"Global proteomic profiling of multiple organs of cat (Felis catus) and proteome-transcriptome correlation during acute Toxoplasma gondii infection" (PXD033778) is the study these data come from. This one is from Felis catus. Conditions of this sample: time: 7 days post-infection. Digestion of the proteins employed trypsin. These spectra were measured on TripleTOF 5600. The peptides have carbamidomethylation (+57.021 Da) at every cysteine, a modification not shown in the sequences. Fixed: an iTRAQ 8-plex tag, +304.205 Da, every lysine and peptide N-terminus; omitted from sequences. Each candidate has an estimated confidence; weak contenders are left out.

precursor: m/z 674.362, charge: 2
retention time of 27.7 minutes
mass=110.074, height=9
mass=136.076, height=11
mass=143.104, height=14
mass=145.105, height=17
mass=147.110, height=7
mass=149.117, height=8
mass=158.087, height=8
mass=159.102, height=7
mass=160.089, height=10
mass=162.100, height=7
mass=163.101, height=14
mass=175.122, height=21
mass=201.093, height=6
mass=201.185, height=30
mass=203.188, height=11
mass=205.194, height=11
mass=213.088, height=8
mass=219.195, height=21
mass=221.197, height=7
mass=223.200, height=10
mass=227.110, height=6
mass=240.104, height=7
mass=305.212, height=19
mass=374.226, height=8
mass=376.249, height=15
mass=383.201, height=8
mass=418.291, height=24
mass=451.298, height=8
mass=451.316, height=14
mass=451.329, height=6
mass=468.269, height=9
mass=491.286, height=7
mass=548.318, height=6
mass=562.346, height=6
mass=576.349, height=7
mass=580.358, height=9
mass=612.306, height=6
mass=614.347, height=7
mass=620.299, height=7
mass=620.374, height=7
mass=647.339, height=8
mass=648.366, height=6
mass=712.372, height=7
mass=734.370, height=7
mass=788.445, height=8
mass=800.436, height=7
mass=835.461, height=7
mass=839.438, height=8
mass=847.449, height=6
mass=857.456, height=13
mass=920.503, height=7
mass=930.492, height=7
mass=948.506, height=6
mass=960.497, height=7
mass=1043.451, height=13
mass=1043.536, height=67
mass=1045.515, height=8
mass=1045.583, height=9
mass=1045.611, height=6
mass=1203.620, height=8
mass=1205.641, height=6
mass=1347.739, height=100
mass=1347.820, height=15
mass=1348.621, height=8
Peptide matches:
1. WGGELTPAGR [0.90]
Calculated monoisotopic mass: 1346.7250 Da
Species: Felis catus
Measured neutral mass: 1346.709 Da
Order not shown by the fragments: G3-E4, A8-G9
Peak labels: prec at 1347.739; y1 at 175.122; y9 at 857.456; b7 at 1045.583; y4-NH3 at 383.201; y9-H2O at 839.438; b1 at 491.286; b6-H2O at 930.492; b4 at 734.370; y8 at 800.436; b6 at 948.506; b2 at 548.318; b5 at 847.449